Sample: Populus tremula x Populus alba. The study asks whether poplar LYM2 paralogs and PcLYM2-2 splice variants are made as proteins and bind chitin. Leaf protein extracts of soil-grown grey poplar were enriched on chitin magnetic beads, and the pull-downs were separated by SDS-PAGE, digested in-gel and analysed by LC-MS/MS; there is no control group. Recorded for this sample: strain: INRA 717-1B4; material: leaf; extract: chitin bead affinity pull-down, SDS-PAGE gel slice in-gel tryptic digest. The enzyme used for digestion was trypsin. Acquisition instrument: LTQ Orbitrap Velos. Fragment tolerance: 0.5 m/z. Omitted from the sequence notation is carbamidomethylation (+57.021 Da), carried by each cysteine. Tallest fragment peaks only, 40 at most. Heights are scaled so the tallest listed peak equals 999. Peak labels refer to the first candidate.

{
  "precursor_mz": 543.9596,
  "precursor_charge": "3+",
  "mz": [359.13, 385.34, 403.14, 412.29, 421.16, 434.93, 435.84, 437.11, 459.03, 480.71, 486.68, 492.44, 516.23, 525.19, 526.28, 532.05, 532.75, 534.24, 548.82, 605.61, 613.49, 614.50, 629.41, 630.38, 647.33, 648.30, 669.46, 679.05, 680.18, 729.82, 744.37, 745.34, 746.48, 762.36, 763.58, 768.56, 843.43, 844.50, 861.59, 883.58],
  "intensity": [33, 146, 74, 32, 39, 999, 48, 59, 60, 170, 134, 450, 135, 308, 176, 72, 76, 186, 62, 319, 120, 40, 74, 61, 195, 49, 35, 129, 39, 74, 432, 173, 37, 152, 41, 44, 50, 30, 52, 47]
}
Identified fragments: 385.34 y6^2; 403.14 b4-H2O; 421.16 b4; 434.93 y7^2; 486.68 y12^3; 492.44 y8^2; 516.23 y4 or b5-H2O; 525.19 y13^3; 534.24 b5; 605.61 y10^2; 613.49 y5 or b11-H2O^2; 629.41 b6-H2O; 647.33 b6; 648.30 b6 iso1; 679.05 y11^2; 744.37 b7-H2O; 745.34 b7-H2O iso1; 762.36 b7; 843.43 b8-H2O; 844.50 b8-H2O iso1
Proposed peptide: GDTM[+15.9949]LIDVRPEVLR
Conf.: 99%
Elemental formula: C69H120N20O23S | Calculated monoisotopic mass: 1628.8556 Da | Error: +0.8 ppm | Share of listed intensity explained: 77% | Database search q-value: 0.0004